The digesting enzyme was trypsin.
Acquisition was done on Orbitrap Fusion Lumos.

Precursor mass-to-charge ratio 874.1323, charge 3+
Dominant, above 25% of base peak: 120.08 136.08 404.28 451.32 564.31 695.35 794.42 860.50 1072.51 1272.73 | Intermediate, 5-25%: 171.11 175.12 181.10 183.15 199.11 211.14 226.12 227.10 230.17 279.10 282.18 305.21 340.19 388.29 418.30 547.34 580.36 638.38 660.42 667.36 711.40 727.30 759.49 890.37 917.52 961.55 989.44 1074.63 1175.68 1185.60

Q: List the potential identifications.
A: [TMTpro]-VC[Carbamidomethyl]MVYDLYPTLTPLAVAYAR
How sure: 99%

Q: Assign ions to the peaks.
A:
* 1272.73 = y12
* 1072.51 = b6
* 695.35 = b3
* 860.50 = y8
* 136.08 = Imm-Y
* 564.31 = b2
* 794.42 = b4
* 404.28 = b1
* 305.21 = intact tag
* 961.55 = y9
* 175.12 = y1
* 1185.60 = b7
* 181.10 = int PT-H2O
* 282.18 = int PLA
* 1175.68 = y11
* 199.11 = int PT
* 667.36 = a3
* 279.10 = int YD
* 183.15 = int PL-CO
* 211.14 = int PL
* 1074.63 = y10
* 171.11 = int AV

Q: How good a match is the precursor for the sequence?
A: Compared with the calculated m/z (874.1328), the error amounts to -0.6 ppm.

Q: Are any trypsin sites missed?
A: Count: 0.